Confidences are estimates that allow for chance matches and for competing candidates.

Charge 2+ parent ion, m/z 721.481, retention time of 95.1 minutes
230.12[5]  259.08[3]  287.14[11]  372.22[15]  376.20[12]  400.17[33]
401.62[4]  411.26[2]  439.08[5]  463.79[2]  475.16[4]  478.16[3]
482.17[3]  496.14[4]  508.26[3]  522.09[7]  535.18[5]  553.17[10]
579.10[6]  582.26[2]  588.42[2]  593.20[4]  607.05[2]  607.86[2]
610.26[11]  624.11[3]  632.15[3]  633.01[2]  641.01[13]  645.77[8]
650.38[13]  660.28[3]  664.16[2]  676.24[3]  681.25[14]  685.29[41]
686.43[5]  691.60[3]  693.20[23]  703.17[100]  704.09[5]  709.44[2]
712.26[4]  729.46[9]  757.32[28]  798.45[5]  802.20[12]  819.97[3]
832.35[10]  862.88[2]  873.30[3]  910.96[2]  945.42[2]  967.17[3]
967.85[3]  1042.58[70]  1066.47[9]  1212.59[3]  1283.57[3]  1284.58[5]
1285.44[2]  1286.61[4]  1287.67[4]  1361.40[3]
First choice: [+229.1629]-GLPLFPLVK[+229.1629]
Certainty: confident
Mods: a TMT 6/10/11-plex tag on the N-terminus and a TMT 6/10/11-plex tag on K9
Molecular formula: C66[13C]8H122N12[15N]2O14
Explained intensity: 45%
Bond coverage: 8 of 8
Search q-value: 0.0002
Taxon: Mus musculus
Stretches of unproven order: none
Fragment matches:
230.12[5][none]  259.08[3][a1]  287.14[11][b1]  372.22[15][a2]  376.20[12][y1]  400.17[33][b2]
401.62[4][none]  411.26[2][none]  439.08[5][none]  463.79[2][none]  475.16[4][y2]  478.16[3][none]
482.17[3][none]  496.14[4][none]  508.26[3][none]  522.09[7][none]  535.18[5][none]  553.17[10][none]
579.10[6][none]  582.26[2][a4]  588.42[2][y3]  593.20[4][none]  607.05[2][none]  607.86[2][none]
610.26[11][b4]  624.11[3][none]  632.15[3][none]  633.01[2][none]  641.01[13][none]  645.77[8][none]
650.38[13][none]  660.28[3][none]  664.16[2][none]  676.24[3][none]  681.25[14][none]  685.29[41][y4]
686.43[5][y4 13C]  691.60[3][none]  693.20[23][none]  703.17[100][none]  704.09[5][none]  709.44[2][none]
712.26[4][none]  729.46[9][a5]  757.32[28][b5]  798.45[5][none]  802.20[12][none]  819.97[3][none]
832.35[10][y5]  862.88[2][none]  873.30[3][none]  910.96[2][none]  945.42[2][y6]  967.17[3][none]
967.85[3][none]  1042.58[70][y7]  1066.47[9][b8]  1212.59[3][none]  1283.57[3][none]  1284.58[5][none]
1285.44[2][none]  1286.61[4][none]  1287.67[4][none]  1361.40[3][none]

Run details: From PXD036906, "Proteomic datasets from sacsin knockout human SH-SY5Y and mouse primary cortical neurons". Sample organism: Mus musculus. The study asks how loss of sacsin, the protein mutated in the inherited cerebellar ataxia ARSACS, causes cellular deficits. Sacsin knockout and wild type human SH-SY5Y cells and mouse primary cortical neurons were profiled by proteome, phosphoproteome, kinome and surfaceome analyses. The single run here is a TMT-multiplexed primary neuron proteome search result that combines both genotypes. Digestion: trypsin. These are CID spectra. Fragment m/z values are accurate only to about 0.5.